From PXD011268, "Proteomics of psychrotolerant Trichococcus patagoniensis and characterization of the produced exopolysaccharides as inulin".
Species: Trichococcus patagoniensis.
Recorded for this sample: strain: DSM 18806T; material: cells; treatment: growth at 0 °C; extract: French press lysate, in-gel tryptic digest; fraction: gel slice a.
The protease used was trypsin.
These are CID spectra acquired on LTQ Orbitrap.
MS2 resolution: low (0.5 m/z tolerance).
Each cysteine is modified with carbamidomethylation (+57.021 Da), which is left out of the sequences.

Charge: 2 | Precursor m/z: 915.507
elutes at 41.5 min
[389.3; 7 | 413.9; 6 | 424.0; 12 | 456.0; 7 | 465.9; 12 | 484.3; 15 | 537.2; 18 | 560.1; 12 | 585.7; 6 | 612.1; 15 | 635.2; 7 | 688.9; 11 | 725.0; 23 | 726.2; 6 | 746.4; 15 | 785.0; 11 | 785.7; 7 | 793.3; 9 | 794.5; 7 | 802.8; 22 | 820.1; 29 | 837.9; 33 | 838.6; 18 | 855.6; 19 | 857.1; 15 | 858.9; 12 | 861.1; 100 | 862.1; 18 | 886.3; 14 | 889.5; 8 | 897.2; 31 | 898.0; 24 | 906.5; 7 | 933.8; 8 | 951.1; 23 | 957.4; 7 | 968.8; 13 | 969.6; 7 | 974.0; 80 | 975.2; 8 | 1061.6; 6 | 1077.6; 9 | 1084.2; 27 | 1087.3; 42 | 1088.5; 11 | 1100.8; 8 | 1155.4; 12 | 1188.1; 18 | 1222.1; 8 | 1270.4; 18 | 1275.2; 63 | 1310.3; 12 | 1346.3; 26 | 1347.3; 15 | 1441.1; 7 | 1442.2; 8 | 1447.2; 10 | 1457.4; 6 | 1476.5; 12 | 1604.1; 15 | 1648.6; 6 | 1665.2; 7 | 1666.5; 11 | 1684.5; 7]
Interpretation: LIGTVASTILDADGNEIK
Confidence in the match: 0.99
Other candidates: none
Molecular formula: C79H136N20O29
Calculated mass: 1828.9782 Da
Matched intensity: 50%
Cleavages seen: 10 of 17
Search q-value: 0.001
Source protein: Penicillin-binding protein 1A (C8U37_10786, A0A2T5ILL5)
Position in protein: 82-99
Interpreted peaks:
456.0	a5
465.9	b5-H2O
537.2	b6-H2O
560.1	y5
585.7	y11-H2O(2+)
725.0	b8-H2O
793.3	y16-H2O(2+)
858.9	y17(2+)
861.1	y8
862.1	y8 isotope
974.0	y9
975.2	y9 isotope
1084.2	b11
1087.3	y10
1155.4	b12
1188.1	y11
1270.4	b13
1275.2	y12
1346.3	y13
1347.3	y13 isotope
1666.5	b17-NH3